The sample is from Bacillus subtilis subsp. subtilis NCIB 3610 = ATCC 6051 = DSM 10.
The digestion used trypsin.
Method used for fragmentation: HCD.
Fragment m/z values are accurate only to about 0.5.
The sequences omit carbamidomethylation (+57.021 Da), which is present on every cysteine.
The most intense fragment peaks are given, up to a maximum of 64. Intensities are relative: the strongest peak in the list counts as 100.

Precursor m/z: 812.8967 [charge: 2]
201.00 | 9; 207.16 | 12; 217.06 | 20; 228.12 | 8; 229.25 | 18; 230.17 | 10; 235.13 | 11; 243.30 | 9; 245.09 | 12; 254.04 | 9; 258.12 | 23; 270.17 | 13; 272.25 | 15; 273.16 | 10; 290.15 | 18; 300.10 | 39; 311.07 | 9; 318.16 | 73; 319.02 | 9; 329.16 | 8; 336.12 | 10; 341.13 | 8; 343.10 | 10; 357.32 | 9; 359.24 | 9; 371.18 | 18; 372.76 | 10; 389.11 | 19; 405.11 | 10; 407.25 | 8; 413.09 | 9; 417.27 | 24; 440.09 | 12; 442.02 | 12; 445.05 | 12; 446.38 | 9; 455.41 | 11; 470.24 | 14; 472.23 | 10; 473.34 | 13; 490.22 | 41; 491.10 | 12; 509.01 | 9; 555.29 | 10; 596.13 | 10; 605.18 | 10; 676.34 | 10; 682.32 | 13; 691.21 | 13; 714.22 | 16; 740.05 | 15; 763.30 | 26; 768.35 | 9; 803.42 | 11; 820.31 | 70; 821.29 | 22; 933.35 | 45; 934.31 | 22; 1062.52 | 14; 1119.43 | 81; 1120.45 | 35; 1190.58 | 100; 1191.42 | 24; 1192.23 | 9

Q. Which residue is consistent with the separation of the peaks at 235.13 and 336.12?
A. The residue mass of threonine (T) is 101.05, which matches the gap of 100.99.

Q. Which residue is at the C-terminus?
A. It is aspartate (D).

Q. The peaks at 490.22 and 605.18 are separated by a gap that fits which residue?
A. Difference 114.96, in line with aspartate (D) (residue mass 115.03).

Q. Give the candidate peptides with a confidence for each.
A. FSTVAGELGSADTVRD
Certainty: very high, 99%

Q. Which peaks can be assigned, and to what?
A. y2 at 290.15, y3 at 389.11, y4 at 490.22, y5 at 605.18, y6 at 676.34, y7 at 763.30, y8 at 820.31, y9 at 933.35, y10 at 1062.52, y11 at 1119.43, y12 at 1190.58, b2 at 235.13, b3 at 336.12, y3-18 at 371.18, y4-18 at 472.23, b2-18 at 217.06, b3-18 at 318.16, a2 at 207.16, a4 at 407.25, y4 M+1 at 491.10, y8 M+1 at 821.29, y9 M+1 at 934.31, y11 M+1 at 1120.45, y12 M+1 at 1191.42